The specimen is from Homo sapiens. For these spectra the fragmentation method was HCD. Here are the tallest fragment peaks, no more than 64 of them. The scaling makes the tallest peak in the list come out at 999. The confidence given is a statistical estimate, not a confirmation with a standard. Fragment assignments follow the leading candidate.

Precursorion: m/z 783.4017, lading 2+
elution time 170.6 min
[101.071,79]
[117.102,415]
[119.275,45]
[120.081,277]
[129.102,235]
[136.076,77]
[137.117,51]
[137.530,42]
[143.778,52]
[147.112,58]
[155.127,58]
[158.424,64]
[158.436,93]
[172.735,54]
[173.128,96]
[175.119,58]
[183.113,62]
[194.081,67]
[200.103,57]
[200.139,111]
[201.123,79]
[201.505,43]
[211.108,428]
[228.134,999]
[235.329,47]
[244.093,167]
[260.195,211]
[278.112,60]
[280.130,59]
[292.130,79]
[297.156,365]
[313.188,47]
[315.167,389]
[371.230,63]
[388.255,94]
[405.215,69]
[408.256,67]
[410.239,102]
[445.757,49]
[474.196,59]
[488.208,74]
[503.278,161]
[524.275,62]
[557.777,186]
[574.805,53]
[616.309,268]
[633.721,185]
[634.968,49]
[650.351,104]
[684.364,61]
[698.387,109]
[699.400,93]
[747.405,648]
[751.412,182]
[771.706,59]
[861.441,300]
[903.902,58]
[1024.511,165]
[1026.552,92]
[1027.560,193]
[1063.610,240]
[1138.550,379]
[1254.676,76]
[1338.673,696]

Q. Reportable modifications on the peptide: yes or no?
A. No, there is none to report.

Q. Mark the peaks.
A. y_2 +KL at 260.20, y_3 +Q at 388.26, y_4 +D at 503.28, y_5 +F at 650.35, y_6 +P at 747.41, y_7 +N at 861.44, y_8 +Y at 1024.51, y_9 +N at 1138.55, y_11 +SI at 1338.67, b_2 +VQ at 228.13, b_3 +S at 315.17, y_3-NH3 at 371.23, b_2-NH3 at 211.11, b_3-H2O at 297.16, b_4-H2O at 410.24, b_5-H2O at 524.28, a_2 at 200.14, int SI-CO at 173.13, int SI-H2O at 183.11, int SI at 201.12, int DQ at 244.09, int NY at 278.11, int NPFD at 474.20, int PFDQK at 616.31, immonium Q at 101.07, immonium F at 120.08, immonium Y at 136.08

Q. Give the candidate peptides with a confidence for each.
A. VQSINYNPFDQKL - very strong

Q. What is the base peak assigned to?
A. Identity of m/z 228.134: b_2 - the first 2 residues (VQ), charge 1+.

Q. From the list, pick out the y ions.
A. y2, y3, y4, y5, y6, y7, y8, y9 and y11.

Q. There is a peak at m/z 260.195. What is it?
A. For m/z 260.195, the assignment is y_2: the last 2 residues (KL), charge 1+.

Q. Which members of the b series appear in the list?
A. b2 and b3.